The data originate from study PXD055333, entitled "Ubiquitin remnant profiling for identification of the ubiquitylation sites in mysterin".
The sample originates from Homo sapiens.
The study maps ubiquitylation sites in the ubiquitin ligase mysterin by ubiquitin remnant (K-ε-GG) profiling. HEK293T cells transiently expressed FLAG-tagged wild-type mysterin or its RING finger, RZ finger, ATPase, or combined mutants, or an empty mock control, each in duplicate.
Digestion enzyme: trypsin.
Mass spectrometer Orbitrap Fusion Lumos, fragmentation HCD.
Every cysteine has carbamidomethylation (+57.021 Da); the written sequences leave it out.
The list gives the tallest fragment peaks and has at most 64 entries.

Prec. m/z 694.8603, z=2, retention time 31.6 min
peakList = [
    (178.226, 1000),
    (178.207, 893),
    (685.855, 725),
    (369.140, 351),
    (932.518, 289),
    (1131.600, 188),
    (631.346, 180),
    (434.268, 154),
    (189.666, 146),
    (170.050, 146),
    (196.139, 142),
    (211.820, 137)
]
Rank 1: QEQAGK[+114.0429]NLGTTK (tentative, 45%); QEQAGKNLGTTK[+114.0429] (doubtful, 15%); none of these (tentative, 40%)
Same sequence; the site is what is uncertain.
Neutral mass: 1387.706 Da
Labelled peaks, taking the likeliest candidate:
  369.140 b3-NH3
  685.855 p-H2O++
  932.518 y8
  1131.600 y10